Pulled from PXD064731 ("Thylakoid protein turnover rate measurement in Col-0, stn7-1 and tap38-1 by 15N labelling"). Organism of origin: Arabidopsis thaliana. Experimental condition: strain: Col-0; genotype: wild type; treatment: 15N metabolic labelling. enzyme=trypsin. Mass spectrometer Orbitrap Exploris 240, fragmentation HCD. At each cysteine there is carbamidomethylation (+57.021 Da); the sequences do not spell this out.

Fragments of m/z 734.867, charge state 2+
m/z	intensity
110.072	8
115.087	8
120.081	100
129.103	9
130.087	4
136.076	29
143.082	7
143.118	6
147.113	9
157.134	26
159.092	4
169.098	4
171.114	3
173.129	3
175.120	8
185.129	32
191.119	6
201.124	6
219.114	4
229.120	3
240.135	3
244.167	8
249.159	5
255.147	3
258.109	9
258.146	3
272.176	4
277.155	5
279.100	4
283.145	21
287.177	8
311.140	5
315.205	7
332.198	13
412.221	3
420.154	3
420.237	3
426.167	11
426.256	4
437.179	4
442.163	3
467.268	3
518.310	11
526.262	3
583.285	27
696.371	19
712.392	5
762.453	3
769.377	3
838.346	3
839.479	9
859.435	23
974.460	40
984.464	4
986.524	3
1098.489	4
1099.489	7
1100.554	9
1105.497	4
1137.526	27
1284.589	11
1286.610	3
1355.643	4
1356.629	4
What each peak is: 147.113 (y1), 315.205 (y3), 412.221 (y4), 526.262 (y5), 583.285 (y6), 696.371 (y7), 859.435 (y8), 974.460 (y9), 1137.526 (y10), 1284.589 (y11), 1355.643 (y12), 185.129 (b2), 332.198 (b3), 129.103 (y1-H2O), 130.087 (y1-NH3), 201.124 (y2-NH3), 157.134 (a2), 143.118 (internal IG-CO), 169.098 (internal PA), 171.114 (internal IG), 191.119 (internal AF-CO), 219.114 (internal AF), 249.159 (internal YI-CO), 277.155 (internal YI), 279.100 (internal YD), 283.145 (internal FY-CO), 311.140 (internal FY), 426.167 (internal FYD), 442.163 (internal YDY), 120.081 (imm. F), 136.076 (imm. Y)
Proposed sequence: LAFYDYIGNN(-nh3)PAK
Probability correct: 50%
Other possibilities: LAFYDYIGN(-nh3)NPAK 25%; another sequence or form 25%